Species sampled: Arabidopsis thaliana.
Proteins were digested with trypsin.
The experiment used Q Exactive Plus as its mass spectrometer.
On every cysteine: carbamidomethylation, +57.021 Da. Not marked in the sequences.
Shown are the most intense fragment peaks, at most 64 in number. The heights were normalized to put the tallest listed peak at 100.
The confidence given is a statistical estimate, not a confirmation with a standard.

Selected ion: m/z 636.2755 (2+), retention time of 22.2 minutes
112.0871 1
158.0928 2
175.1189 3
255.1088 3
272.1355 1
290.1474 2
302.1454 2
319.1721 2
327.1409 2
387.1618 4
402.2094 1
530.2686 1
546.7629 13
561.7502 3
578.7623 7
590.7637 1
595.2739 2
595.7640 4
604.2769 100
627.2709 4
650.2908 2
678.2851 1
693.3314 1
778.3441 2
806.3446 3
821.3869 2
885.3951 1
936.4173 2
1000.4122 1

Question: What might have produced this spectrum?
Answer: DRDQYQM(ox)SGR
ID confidence: 0.99
Next best: none

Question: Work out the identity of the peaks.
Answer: 604.28 = parent-CH4SO++ | 546.76 = y9-CH4SO++ | 578.76 = y9++ | 387.16 = b3 | 627.27 = parent-H2O++ | 255.11 = b2-NH3 | 806.34 = b6 | 175.12 = y1 | 936.42 = y8-CH4SO | 650.29 = a5 | 302.15 = y3-NH3 | 158.09 = y1-NH3 | 821.39 = y7-CH4SO | 319.17 = y3 | 778.34 = a6 | 693.33 = y6-CH4SO | 885.40 = y7 | 272.14 = b2 | 530.27 = y5-CH4SO | 1000.41 = y8 | 402.21 = y4-CH4SO | 112.09 = Imm-R-NH3 | 678.29 = b5

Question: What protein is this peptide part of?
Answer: Oleosin 18.5 kDa (At4g25140, P29525), residues 24 to 33; the same sequence is also encoded elsewhere (other genes: 1).

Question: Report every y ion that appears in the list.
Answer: y1, y3, y7, y8 and y9.